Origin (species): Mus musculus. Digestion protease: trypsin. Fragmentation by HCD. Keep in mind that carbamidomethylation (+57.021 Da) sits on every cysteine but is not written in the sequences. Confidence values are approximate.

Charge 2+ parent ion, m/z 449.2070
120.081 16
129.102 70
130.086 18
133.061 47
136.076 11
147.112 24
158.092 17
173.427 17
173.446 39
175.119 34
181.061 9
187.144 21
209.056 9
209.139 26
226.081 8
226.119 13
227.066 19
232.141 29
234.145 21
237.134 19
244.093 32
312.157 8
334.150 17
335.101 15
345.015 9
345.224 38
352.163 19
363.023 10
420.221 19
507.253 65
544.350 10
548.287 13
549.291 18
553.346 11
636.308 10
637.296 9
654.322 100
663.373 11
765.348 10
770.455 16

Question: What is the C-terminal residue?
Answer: Residue: arginine (R).

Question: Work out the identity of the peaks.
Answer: {"175.119": "y1", "420.221": "y4", "507.253": "y5", "654.322": "y6", "244.093": "b2", "158.092": "y1-NH3", "636.308": "y6-H2O", "637.296": "y6-NH3", "765.348": "y7-NH3", "226.081": "b2-H2O", "227.066": "b2-NH3", "120.081": "imm(F)"}

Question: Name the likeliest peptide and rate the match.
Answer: DQFSSSAR 0.98

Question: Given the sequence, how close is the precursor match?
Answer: The calculated value is m/z 449.2067, and the resulting error is +0.7 ppm.

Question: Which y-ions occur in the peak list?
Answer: y1, y4, y5 and y6.

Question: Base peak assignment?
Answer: m/z 654.322 corresponds to y6, i.e. the last 6 residues (FSSSAR), charge 1+.